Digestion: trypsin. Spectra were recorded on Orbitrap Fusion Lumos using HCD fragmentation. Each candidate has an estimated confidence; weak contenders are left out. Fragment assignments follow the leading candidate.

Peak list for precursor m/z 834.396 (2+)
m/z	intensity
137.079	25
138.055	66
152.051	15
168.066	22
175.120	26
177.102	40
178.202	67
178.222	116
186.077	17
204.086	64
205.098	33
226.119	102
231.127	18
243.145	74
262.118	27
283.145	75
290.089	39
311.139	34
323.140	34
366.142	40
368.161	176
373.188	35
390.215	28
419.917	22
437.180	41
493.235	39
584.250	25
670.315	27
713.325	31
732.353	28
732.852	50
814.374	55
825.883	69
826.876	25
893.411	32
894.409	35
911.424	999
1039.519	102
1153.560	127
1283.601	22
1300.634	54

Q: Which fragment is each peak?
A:
y1 +R: 175.12
y5: 493.24
y7 +GY: 713.33
y8 +T: 814.37
y9 +P: 911.42
y10 +K: 1039.52
y11 +N: 1153.56
y12 +F: 1300.63
y13^2 +Y: 732.35
b2 +GF: 205.10
b3 +Y: 368.16
y9-H2O: 893.41
y9-NH3: 894.41
y12-NH3: 1283.60
a2: 177.10
precursor-NH3^2: 825.88
internal NK: 243.15
internal FN: 262.12
internal FY-CO: 283.15
internal FY: 311.14
internal FNK: 390.22

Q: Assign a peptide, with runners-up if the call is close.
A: GFYFNKPTGYGSSSR
Estimated confidence: 0.99
Could also be: n/a

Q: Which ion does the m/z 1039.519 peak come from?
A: m/z 1039.519 = y10; the last 10 residues (KPTGYGSSSR), charge 1+.

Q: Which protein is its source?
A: Insulin-like growth factor 1 (IGF1, F6VZY3), residues 70 to 84; it is shared, with other genes numbering 1.

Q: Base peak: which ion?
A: You are looking at y9 at m/z 911.424, which corresponds to the last 9 residues (PTGYGSSSR), charge 1+.

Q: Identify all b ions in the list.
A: b2 and b3.